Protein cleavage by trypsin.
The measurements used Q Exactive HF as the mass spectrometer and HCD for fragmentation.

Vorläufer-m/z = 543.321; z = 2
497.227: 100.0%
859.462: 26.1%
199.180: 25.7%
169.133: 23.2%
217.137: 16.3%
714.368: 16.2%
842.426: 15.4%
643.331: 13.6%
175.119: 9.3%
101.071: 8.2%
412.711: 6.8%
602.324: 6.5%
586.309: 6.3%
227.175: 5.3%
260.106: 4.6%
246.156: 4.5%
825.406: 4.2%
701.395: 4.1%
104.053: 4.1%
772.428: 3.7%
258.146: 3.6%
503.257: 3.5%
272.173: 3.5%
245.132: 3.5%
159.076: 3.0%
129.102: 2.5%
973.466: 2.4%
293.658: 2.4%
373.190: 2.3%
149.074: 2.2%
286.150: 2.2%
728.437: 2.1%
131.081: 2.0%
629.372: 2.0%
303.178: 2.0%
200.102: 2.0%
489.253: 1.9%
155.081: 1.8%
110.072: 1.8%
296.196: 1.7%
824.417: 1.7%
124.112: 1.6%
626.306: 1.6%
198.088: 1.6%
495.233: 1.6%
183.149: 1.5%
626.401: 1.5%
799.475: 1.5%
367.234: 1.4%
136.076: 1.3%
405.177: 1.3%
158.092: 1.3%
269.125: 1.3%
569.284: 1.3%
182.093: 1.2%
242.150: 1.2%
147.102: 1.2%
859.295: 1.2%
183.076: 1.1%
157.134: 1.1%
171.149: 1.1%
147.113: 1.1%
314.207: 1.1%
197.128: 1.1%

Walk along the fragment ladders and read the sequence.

The uncharged mass of the precursor at m/z 543.321 (2+) is 1084.627 Da.

The y ions, taken from the C-terminus, build up from water plus a proton (19.018):
y1 175.119: +156.101 = R
y2 246.156: +71.037 = A
y4 503.257: +257.101 = a gap, perhaps A + W, or C(+57.02) + P, or E + Q
y5 602.324: +99.067 = V
y6 701.395: +99.071 = V
y7 772.428: +71.033 = A
y8 859.462: +87.034 = S
Step from the last y ion to MH+: 226.17 = perhaps L/I + L/I

b series read N-terminus first; origin at a proton (1.007):
b2 227.175: +226.168 = perhaps L/I + L/I
b3 314.207: +87.032 = S

The steps fix {226.168}SAVV{257.101}AR, where a mass stands for residues that they leave open.

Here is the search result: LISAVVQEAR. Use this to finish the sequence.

LI weighs 226.168, for the gap of 226.168.
QE weighs 257.101, for the gap of 257.101.
Its calculated mass is 1084.624 Da, and the precursor gives 1084.627.

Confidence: 99%
Peak annotations: 101.071 = imm. Q, 158.092 = y1-NH3, 175.119 = y1, 199.180 = a2, 227.175 = b2, 246.156 = y2, 258.146 = internal SAV, 296.196 = b3-H2O, 314.207 = b3, 367.234 = b4-H2O, 503.257 = y4, 602.324 = y5, 701.395 = y6, 772.428 = y7, 859.462 = y8